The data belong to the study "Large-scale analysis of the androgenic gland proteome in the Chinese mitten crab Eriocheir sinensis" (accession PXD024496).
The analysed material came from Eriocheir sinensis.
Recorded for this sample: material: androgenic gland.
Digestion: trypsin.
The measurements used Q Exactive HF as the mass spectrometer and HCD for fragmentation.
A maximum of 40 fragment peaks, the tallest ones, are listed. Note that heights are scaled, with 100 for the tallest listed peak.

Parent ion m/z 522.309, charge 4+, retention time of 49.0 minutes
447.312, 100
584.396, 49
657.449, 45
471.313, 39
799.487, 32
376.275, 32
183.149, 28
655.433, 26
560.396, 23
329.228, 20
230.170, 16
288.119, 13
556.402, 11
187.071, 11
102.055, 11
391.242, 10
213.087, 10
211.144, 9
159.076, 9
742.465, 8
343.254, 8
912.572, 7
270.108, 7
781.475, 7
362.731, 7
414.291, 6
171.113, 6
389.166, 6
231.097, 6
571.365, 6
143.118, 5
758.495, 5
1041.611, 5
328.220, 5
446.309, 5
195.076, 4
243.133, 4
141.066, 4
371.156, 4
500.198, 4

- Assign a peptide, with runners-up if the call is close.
  [TMT6plex]-IAGLASGLETGETPIAK[TMT6plex], probability 99%

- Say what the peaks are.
  102.055 (Imm-E) | 141.066 (int(AS-H2O)) | 143.118 (int(GL-CO)) | 159.076 (int(AS)) | 171.113 (int(GL)) | 183.149 (int(PI-CO)) | 187.071 (int(GE)) | 211.144 (int(PI)) | 213.087 (int(ET-H2O)) | 230.170 (tag ion) | 231.097 (int(ET)) | 243.133 (int(LE)) | 270.108 (int(ETG-H2O)) | 288.119 (int(ETG)) | 329.228 (y4++) | 343.254 (b1+) | 376.275 (y1+) | 389.166 (int(TGET)) | 414.291 (b2+) | 447.312 (y2+) | 471.313 (b3+) | 556.402 (a4+) | 560.396 (y3+) | 584.396 (b4+) | 655.433 (b5+) | 657.449 (y4+) | 742.465 (b6+) | 758.495 (y5+) | 781.475 (b7-H2O+) | 799.487 (b7+) | 912.572 (b8+) | 1041.611 (b9+)